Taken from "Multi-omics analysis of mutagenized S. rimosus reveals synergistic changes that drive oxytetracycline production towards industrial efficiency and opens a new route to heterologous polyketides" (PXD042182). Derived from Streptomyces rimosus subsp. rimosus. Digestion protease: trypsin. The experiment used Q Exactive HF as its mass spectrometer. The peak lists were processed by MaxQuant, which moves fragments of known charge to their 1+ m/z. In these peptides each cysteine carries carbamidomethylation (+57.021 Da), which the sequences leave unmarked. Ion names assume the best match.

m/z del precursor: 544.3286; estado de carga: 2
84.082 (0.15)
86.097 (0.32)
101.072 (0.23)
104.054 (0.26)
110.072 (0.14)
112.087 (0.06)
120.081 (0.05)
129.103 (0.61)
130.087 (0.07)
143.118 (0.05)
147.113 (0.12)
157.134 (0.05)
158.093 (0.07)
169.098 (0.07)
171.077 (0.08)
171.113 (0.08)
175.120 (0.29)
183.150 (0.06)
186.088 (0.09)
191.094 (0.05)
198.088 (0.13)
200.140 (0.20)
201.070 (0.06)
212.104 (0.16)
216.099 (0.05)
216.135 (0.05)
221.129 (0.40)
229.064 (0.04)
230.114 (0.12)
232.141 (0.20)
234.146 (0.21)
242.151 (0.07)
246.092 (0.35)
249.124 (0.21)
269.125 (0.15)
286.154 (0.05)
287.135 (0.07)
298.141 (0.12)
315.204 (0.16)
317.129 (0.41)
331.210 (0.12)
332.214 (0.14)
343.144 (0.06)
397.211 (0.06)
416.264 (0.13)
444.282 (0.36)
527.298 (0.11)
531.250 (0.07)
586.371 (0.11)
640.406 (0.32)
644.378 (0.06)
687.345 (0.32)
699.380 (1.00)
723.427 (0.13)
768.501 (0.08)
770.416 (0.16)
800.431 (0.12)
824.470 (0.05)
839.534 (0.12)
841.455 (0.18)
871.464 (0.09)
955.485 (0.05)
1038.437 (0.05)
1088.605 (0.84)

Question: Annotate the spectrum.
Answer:
m/z 129.103: y1-H2O
m/z 221.129: a2
m/z 444.282: y4
m/z 640.406: y6
m/z 86.097: immonium L/I
m/z 249.124: b2
m/z 234.146: y2
m/z 84.082: immonium K-NH3
m/z 723.427: b7-H2O
m/z 147.113: y1
m/z 839.534: y8
m/z 527.298: b5-H2O
m/z 768.501: y7
m/z 130.087: y1-NH3
m/z 644.378: b6
m/z 216.135: y2-H2O
m/z 120.081: immonium F

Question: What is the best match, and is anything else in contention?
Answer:
1) TFAKPVPISK: 0.99

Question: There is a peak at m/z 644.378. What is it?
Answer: m/z 644.378, ion b6, the first 6 residues (TFAKPV), charge 1+.

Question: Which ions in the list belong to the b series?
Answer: b2 and b6.

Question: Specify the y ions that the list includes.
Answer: y1, y2, y4, y6, y7 and y8.